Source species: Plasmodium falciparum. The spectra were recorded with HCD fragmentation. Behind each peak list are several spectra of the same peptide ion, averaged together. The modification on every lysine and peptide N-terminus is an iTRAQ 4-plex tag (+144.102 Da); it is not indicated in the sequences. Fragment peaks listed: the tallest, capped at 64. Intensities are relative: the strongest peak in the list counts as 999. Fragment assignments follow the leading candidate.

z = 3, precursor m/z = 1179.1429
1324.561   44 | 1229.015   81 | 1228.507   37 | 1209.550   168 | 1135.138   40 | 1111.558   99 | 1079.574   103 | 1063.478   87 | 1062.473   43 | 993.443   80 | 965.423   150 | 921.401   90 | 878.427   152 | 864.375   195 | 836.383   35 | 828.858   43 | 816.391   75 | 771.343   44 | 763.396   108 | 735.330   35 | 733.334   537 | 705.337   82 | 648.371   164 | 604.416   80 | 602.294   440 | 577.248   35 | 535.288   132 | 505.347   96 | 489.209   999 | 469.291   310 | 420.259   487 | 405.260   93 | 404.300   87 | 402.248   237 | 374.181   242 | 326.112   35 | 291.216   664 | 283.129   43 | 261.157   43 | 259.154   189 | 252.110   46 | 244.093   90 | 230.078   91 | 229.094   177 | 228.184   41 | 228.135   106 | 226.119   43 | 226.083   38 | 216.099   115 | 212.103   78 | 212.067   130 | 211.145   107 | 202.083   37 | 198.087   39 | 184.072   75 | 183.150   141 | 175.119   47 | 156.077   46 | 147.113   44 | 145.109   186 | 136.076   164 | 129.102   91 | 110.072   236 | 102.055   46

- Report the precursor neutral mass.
  3534.407 Da, i.e. (m/z − 1.00728) × 3.

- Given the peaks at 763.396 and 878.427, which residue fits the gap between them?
  It works out to 115.031, which fits aspartate (D) (residue mass 115.027).

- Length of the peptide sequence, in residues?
  Length: 27 residues.

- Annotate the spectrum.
  y1 +K: 291.216
y2 +E: 420.259
y3 +D: 535.288
y4 +L: 648.371
y5 +D: 763.396
y6 +D: 878.427
b1 +N: 259.154
b2 +D: 374.181
b3 +D: 489.209
b4 +I: 602.294
b5 +M: 733.334
b6 +M: 864.375
b7 +T: 965.423
b8 +P: 1062.473
b12^2: 771.343
y2-H2O: 402.248
y9-H3PO4: 1209.550
y10-H3PO4: 1324.561
a5: 705.337
a6: 836.383
int NT-H2O: 198.087
int PN: 212.103
int NT: 216.099
int NN: 229.094
int NH: 252.110
int PNNNH: 577.248
imm. E: 102.055
imm. H: 110.072
intact tag: 145.109

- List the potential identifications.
  #1 NDDIMMTPNNNHNNNTEDFS[Phospho]DDDLDEK: secure